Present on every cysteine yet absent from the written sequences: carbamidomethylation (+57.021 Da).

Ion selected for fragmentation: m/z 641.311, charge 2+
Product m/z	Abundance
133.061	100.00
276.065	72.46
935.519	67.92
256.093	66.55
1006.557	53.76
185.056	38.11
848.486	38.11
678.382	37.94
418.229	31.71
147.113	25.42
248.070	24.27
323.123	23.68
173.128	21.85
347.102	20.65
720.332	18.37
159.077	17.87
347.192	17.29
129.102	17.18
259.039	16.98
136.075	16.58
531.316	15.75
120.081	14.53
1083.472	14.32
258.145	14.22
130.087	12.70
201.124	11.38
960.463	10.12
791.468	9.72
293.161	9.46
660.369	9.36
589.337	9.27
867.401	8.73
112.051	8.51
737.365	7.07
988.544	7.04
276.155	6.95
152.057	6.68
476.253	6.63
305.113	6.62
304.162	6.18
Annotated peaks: 120.081 = F immonium | 129.102 = y1-H2O | 130.087 = y1-NH3 | 147.113 = y1 | 159.077 = internal AS | 248.070 = a2 | 258.145 = y2-H2O | 276.065 = b2 | 276.155 = y2 | 347.102 = b3 | 347.192 = y3 | 418.229 = y4 | 531.316 = y5 | 660.369 = y6-H2O | 678.382 = y6 | 791.468 = y7 | 848.486 = y8 | 935.519 = y9 | 988.544 = y10-H2O | 1006.557 = y10
Candidate peptides:
* DCASGIFLAAEK [0.99]
PTMs: only the fixed ones; Bonds covered: 10 of 11; Organism: Homo sapiens; Measured neutral mass: 1280.607 Da; Order taken from the database: D1-C2

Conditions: The sample analysed here came from Homo sapiens. The sample: run type: fraction series; strain: Hep3B; material: cells; health: hepatocellular carcinoma; method: Q Exactive, data-dependent LC-MS/MS; fraction: fraction 1. Tandem mass spectra were obtained by HCD.